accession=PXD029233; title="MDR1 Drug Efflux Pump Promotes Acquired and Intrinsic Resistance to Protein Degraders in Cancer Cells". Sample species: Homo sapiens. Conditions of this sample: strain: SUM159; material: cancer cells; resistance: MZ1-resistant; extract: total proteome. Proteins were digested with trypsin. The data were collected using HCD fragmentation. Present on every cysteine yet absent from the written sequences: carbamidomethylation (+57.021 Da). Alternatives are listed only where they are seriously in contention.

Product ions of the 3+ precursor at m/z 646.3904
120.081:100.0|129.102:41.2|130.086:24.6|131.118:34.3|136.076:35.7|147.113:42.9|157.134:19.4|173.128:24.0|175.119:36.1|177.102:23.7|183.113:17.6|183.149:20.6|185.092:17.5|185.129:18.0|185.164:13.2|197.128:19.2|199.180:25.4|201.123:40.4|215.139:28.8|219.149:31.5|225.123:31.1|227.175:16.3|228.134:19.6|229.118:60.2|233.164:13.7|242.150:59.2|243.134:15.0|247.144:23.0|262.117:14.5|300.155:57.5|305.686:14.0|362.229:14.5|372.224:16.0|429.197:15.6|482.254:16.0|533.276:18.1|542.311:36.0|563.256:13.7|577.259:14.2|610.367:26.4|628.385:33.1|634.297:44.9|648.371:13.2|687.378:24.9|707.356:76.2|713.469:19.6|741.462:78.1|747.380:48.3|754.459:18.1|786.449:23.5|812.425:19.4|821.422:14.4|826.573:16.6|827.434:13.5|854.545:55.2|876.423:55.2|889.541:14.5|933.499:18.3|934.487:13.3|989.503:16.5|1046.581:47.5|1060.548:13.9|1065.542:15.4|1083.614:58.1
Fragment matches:
m/z 147.113: y1
m/z 687.378: y6
m/z 786.449: y7
m/z 1083.614: y10
m/z 542.311: y10^2
m/z 741.462: b7
m/z 854.545: b8
m/z 129.102: y1-18
m/z 130.086: y1-17
m/z 610.367: b6-18
m/z 305.686: b6-18^2
m/z 362.229: b7-18^2
m/z 713.469: a7
ID: RTVAVTIIPSIVNANQIK (prob. 90%)
Theoretical neutral mass: 1936.1469 Da
Precursor mass error: +1.3 ppm
Share of listed intensity explained: 25%
Cleavages seen: 5 of 17
Organism: Homo sapiens
Neutral mass: 1936.149 Da
Further peaks fit a co-eluting peptide: LDALEIACEVR (2+, m/z 644.83): y1 175.119, b2 229.118, b3 300.155, y4 563.256, y5 634.297, y6 747.380, y7 876.423, y8 989.503, y9 1060.548